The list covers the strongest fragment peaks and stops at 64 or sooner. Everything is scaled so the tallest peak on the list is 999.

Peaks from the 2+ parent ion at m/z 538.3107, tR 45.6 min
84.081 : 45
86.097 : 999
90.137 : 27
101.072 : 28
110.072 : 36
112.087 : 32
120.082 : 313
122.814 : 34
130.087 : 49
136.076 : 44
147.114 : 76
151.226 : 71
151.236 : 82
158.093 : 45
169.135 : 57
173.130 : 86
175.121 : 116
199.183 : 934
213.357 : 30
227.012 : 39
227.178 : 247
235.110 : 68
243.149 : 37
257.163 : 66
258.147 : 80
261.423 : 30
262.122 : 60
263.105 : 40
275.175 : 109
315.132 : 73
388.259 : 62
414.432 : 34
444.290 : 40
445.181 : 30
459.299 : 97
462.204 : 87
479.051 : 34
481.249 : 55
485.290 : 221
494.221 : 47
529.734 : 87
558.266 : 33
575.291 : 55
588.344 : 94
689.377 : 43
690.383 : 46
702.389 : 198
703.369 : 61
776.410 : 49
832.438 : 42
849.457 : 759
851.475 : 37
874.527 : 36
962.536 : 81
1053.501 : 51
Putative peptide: LIFNEALQK (very strong)
Modifications: none; Chemical formula: C50H82N12O14; Theoretical neutral mass: 1074.6073 Da; Explained intensity: 71%; Bonds covered: 8 of 8; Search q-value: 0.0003
Fragment annotation: 147.114: y1; 275.175: y2; 388.259: y3; 459.299: y4; 588.344: y5; 702.389: y6; 849.457: y7; 962.536: y8; 227.178: b2; 130.087: y1-NH3; 257.163: y2-H2O; 258.147: y2-NH3; 832.438: y7-NH3; 199.183: a2; 262.122: internal FN; 315.132: internal NEA; 462.204: internal FNEA; 84.081: K-NH3 immonium; 86.097: L/I immonium; 101.072: Q immonium; 120.082: F immonium

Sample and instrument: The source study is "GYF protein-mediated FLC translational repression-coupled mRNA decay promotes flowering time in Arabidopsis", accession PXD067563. Derived from Arabidopsis thaliana. Conditions of this sample: material: seedlings; time: 1 week old; genotype: wild type; treatment: GFP-Trap pull-down; extract: GFP-Trap immunoprecipitate, on-bead digest. Protease for the digest: trypsin. Acquired on Orbitrap Eclipse with HCD.